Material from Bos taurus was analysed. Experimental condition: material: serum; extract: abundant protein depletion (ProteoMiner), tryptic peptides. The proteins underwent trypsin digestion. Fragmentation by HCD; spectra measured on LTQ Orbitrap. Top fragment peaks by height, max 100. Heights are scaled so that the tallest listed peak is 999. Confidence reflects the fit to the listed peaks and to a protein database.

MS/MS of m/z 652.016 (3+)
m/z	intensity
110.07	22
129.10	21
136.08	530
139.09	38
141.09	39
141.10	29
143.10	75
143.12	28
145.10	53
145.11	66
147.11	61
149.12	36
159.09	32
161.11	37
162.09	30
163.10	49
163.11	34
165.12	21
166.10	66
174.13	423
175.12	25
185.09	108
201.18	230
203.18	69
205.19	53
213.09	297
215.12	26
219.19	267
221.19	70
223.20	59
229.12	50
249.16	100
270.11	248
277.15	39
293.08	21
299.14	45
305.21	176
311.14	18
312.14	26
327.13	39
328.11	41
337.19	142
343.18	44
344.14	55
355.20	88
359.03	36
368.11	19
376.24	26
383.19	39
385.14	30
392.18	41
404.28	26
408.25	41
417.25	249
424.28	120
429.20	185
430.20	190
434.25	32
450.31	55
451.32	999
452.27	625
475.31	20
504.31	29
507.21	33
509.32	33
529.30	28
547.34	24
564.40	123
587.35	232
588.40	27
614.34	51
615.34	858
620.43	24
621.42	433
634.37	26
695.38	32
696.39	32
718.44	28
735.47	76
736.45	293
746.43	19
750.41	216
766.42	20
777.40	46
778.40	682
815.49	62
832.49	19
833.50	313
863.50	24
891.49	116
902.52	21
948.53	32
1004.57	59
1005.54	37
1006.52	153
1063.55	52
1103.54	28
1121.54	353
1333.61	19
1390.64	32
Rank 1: (itraq8)-FYYIDDPDGLK(itraq8)
How sure: high, 99%
Modified residues: an iTRAQ 8-plex tag on the N-terminus and an iTRAQ 8-plex tag on K11
Elemental formula: C78[13C]14H136N18[15N]2O26
Intensity explained: 64%
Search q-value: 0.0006
Source protein: Complement C3 (C3, Q2UVX4)
Protein positions: 241-251
Order not fixed by the main ion series: F1-Y2
Interpreted peaks: 136.08 Imm-Y | 185.09 DP-CO internal | 213.09 DP internal | 229.12 ID internal | 249.16 YI-CO internal | 270.11 PDG internal | 277.15 YI internal | 299.14 YY-CO internal | 305.21 intact tag | 327.13 YY internal | 328.11 DDP internal | 344.14 IDD internal | 383.19 PDGL internal | 385.14 DPDG internal | 392.18 YID internal | 408.25 y5-H2O(2+) | 417.25 y5(2+) | 424.28 a1 | 451.32 y1 | 507.21 YIDD internal | 564.40 y2 | 587.35 a2 | 615.34 b2 | 621.42 y3 | 718.44 y4-H2O | 736.45 y4 | 750.41 a3 | 778.40 b3 | 815.49 y5-H2O | 833.50 y5 | 863.50 a4 | 891.49 b4 | 948.53 y6 | 1006.52 b5 | 1063.55 y7 | 1103.54 b6-H2O | 1121.54 b6 | 1333.61 b8 | 1390.64 b9